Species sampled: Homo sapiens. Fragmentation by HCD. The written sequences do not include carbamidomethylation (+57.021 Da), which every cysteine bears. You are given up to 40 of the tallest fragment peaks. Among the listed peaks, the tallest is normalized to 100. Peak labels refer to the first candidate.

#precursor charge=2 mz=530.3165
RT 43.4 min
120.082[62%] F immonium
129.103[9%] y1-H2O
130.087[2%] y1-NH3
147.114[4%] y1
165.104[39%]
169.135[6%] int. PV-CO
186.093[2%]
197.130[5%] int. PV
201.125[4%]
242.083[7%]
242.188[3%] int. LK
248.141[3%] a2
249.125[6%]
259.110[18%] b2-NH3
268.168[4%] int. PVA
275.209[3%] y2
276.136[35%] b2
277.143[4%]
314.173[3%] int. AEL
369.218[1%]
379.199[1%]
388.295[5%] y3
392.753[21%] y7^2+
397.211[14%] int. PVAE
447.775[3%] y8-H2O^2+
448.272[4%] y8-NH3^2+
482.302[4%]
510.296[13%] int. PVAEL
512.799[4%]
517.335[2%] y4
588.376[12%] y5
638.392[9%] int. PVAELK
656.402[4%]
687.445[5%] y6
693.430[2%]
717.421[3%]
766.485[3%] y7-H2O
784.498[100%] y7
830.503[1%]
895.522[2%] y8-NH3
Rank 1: FQPVAELKK
Confidence: 99%
PTMs: none
Formula: C50H82N12O13
Calculated mass: 1058.6124 Da
Intensity explained: 81%
Cleavages seen: 7 of 8
Protein: ATP-dependent 6-phosphofructokinase, platelet type (PFKP, Q01813)
Protein positions: 729-737
Protein's organism: Homo sapiens
Observed mass: 1058.618 Da